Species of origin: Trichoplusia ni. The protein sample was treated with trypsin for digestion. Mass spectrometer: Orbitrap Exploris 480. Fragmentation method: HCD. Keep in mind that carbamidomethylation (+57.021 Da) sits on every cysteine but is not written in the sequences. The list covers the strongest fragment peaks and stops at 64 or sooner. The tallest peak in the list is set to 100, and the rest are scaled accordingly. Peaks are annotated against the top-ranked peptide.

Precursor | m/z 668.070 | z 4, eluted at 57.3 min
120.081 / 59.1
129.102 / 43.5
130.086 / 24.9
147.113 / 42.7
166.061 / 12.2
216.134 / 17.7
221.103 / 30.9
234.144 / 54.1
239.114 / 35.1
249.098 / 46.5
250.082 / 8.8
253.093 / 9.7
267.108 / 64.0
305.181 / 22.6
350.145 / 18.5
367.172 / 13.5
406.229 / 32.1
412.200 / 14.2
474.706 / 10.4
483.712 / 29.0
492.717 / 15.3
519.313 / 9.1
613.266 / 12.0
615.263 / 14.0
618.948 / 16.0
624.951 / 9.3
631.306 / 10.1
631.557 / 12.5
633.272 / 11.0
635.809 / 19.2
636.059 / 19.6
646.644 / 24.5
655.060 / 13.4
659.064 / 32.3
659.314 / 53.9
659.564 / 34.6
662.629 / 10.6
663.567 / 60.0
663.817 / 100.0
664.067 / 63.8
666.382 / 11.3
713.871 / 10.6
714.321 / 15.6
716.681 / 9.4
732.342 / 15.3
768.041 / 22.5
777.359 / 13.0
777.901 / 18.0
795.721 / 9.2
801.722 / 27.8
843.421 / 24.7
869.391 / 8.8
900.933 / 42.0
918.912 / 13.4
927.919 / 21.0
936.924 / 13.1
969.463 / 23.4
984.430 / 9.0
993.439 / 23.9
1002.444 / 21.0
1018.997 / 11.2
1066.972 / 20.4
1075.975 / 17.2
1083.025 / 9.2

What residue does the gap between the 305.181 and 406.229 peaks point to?
Delta = 101.048; match: threonine (T) (residue mass 101.048).

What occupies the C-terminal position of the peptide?
K, lysine.

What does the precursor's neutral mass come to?
2668.251 Da. Working: subtract the proton mass 1.00728 from the m/z, then multiply by 4.

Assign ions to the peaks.
y1 +K (147.113), y2 +S (234.144), y3 +A (305.181), y4 +T (406.229), y5 +I (519.313), y6 +F (666.382), y13++ (713.871), y14++ +Q (777.901), y15++ +M (843.421), y16++ +D (900.933), y17++ +H (969.463), y17+++ (646.644), y18++ +V (1018.997), y19++ +Q (1083.025), y20+++ +H (768.041), y21+++ +T (801.722), y22++++ +H (635.809), b2 +EH (267.108), b5 +THQ (633.272), b6 +V (732.342), b8 +HD (984.430), b8++ (492.717), b16++ (936.924), b16+++ (624.951), b17++ +M (1002.444), b18++ +F (1075.975), y1-H2O (129.102), y1-NH3 (130.086), y2-H2O (216.134), b2-H2O (249.098), b3-H2O (350.145), b5-H2O (615.263), b8-H2O++ (483.712), b10-H2O++ (613.266), b16-H2O++ (927.919), b17-H2O++ (993.439), b18-H2O++ (1066.972), a2 (239.114), parent-H2O++++ (663.567), parent-NH3++++ (663.817), HD internal (253.093), THQ internal (367.172), imm F (120.081), y22++++ isotope (636.059), parent-NH3++++ isotope (664.067)

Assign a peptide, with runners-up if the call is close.
1. EHTHQVHDMQLSRDGTMFITASK (0.99)